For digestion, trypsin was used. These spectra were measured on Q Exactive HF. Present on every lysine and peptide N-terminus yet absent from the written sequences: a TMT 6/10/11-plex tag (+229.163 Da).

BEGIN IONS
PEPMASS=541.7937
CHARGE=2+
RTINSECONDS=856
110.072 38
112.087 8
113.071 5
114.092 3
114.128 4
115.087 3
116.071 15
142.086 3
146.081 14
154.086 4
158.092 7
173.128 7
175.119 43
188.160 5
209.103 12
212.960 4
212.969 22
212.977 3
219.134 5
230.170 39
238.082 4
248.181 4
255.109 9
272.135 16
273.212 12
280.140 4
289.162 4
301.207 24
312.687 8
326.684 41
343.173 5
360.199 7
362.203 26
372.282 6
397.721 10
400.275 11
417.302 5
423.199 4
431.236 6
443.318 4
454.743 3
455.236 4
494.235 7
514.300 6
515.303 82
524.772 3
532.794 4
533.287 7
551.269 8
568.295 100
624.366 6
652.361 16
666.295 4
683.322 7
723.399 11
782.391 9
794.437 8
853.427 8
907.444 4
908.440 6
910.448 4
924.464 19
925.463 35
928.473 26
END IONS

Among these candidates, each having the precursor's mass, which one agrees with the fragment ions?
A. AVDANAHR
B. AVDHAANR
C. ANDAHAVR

B (AVDHAANR). Tally of matched b and y ions: 8 for A, 17 for B and 4 for C.

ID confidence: confident
Labelled peaks: y1 175.119, y2 289.162, y3 360.199, y4 431.236, y5 568.295, y6 683.322, y7 782.391, b1 301.207, b2 400.275, b3 515.303, b4 652.361, b4²⁺ 326.684, b5 723.399, b5²⁺ 362.203, b6 794.437, b6²⁺ 397.721, b7²⁺ 454.743, y1-NH3 158.092, y2-NH3 272.135, y3-NH3 343.173, y5-NH3 551.269, y6-NH3 666.295, a1 273.212, a2 372.282, a4 624.366, precursor-H2O²⁺ 532.794, precursor-NH3²⁺ 533.287, HA internal 209.103, HAA internal 280.140, VDHA internal 423.199, immonium H 110.072, immonium R-NH3 112.087, whole tag 230.170